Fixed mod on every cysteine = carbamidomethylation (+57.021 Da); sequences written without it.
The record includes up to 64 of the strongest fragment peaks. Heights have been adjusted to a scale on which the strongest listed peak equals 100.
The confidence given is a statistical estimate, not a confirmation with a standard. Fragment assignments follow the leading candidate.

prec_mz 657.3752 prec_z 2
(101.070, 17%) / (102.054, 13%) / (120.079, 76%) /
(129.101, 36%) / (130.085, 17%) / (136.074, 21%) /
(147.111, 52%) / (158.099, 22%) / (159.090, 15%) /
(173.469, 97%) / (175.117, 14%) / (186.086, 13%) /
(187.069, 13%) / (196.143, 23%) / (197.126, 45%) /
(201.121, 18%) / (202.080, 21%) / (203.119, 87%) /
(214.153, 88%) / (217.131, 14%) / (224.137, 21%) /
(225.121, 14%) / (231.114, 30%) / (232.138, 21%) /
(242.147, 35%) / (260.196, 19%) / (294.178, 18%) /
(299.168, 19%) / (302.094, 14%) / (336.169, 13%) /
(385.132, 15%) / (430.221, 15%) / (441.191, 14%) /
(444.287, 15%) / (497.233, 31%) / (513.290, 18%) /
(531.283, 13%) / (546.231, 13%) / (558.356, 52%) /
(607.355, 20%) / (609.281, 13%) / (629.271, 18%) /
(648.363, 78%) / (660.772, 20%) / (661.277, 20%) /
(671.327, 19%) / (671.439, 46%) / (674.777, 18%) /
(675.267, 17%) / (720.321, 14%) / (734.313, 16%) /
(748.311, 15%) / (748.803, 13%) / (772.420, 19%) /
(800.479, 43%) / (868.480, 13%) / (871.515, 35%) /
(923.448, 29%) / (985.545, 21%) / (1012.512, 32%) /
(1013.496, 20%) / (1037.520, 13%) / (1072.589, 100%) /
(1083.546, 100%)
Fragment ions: 101.07: a1, 102.05: E immonium, 129.10: y1-H2O, 130.09: y1-NH3, 147.11: y1, 214.15: a2, 224.14: b2-H2O, 225.12: b2-NH3, 242.15: b2, 260.20: y2, 299.17: internal LGQ, 497.23: b5-NH3, 558.36: y5, 648.36: parent-H2O²⁺, 671.44: y6, 800.48: y7, 871.52: y8, 923.45: b9-H2O, 1037.52: b10-NH3, 1072.59: y10
What it could be:
* QLSNAELGQLIK | 99%
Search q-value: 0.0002; Neutral mass: 1312.736 Da; Order not fixed by the main ion series: Q1-L2, S3-N4, G8-L10

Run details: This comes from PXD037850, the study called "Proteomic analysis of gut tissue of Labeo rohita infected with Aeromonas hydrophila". The sample originates from Labeo rohita. Recorded for this sample: material: intestine tissue; treatment: vehicle (PBS injection); time: 48 hours post infection. Proteins were digested with trypsin. Recorded with HCD fragmentation (instrument: Orbitrap Fusion).